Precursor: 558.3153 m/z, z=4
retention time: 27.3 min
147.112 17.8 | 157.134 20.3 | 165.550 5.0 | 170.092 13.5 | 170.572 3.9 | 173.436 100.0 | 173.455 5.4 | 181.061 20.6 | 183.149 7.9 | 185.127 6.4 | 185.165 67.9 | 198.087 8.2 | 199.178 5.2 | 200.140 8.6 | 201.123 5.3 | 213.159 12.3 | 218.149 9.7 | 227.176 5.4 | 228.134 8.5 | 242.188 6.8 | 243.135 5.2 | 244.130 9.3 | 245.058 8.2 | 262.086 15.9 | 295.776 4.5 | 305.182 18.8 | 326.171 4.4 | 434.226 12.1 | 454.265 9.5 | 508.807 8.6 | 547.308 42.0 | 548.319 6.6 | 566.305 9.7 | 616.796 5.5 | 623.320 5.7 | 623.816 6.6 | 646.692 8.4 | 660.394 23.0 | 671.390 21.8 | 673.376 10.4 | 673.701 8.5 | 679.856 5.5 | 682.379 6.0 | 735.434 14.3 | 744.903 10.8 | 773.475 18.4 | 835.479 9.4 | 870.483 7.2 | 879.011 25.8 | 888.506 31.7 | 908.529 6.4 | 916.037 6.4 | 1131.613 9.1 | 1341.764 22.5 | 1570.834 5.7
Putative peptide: VINM(+15.99)SSIKPIDKDLILESAK (prob. 0.99)
Theoretical neutral mass: 2229.2290 Da
Error: +1.4 ppm
Cleavages seen: 15 of 19
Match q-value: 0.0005
Species: Clostridioides difficile
Stretches of unproven order: V1-I2, N3-M4, S6-I7, P9-I10
Fragment ions: 147.112 y1; 218.149 y2; 305.182 y3; 434.226 y4; 547.308 y5; 660.394 y6; 773.475 y7; 888.506 y8; 508.807 y9^2; 1131.613 y10; 1341.764 y12; 671.390 y12^2; 735.434 y13^2; 835.479 y15^2; 879.011 y16^2; 673.376 y18^3; 213.159 b2; 1570.834 b14; 200.140 y2-H2O; 201.123 y2-NH3; 870.483 y8-H2O; 185.165 a2; 227.176 int. LI; 228.134 int. IN; 242.188 int. IK; 243.135 int. LE; 244.130 int. DK; 262.086 int. NM(+15.99); 326.171 int. PID; 454.265 int. KPID; 682.379 int. PIDKDL

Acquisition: Sampled organism(s): Clostridioides difficile 630. RNA-binding proteins of Clostridium difficile strain 630 were captured from cell lysate with biotinylated bait RNAs on streptavidin beads and identified by mass spectrometry. The sample: strain: 630; material: cell lysate; extract: RNA-bait pull-down eluate (streptavidin beads). The digest was prepared with trypsin. Acquired on Orbitrap Fusion with HCD.